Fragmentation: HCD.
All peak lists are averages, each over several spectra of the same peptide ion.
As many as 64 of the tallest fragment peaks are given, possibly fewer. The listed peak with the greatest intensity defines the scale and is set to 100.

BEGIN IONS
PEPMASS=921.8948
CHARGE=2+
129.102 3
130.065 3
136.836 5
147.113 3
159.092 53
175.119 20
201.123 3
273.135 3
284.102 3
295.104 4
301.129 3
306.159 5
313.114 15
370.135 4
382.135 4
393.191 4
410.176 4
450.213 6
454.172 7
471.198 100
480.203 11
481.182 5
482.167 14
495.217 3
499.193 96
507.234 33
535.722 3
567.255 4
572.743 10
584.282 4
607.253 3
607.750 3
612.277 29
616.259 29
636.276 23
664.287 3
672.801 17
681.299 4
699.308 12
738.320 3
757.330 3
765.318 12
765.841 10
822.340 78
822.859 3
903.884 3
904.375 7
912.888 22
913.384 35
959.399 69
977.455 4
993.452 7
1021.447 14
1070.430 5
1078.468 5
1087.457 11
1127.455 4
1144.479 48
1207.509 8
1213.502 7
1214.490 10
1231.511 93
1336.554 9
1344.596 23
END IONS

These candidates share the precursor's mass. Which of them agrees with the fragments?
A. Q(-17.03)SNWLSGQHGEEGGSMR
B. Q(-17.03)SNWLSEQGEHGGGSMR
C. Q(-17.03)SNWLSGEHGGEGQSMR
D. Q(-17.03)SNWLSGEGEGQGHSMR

Option A. Matching the b and y ions to the spectrum gives 27 for A, 18 for B, 16 for C and 16 for D.

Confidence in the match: 99%
Peak identities: 159.09 W immonium, 175.12 y1, 201.12 internal LS, 273.14 internal NW-CO, 295.10 b3-H2O, 301.13 internal NW, 306.16 y2, 313.11 b3, 393.19 y3, 410.18 internal SGQH, 450.21 y4, 471.20 y9-H2O^2, 480.20 y9^2, 481.18 b4-H2O, 482.17 b4-NH3, 499.19 b4, 507.23 y5, 535.72 y10-NH3^2, 572.74 y11^2, 584.28 a5, 607.25 y12-H2O^2, 607.75 y12-NH3^2, 612.28 b5, 616.26 y12^2, 636.28 y6, 664.29 y13-NH3^2, 672.80 y13^2, 681.30 b6-H2O, 699.31 b6, 738.32 b7-H2O, 757.33 y14-NH3^2, 765.32 y7, 765.84 y14^2, 822.34 y8, 822.86 y15^2, 912.89 precursor-H2O^2, 913.38 precursor-NH3^2, 959.40 y9, 993.45 a9, 1021.45 b9, 1070.43 y10-NH3, 1078.47 b10, 1087.46 y10, 1127.46 y11-NH3, 1144.48 y11, 1207.51 b11, 1213.50 y12-H2O, 1214.49 y12-NH3, 1231.51 y12, 1336.55 b12, 1344.60 y13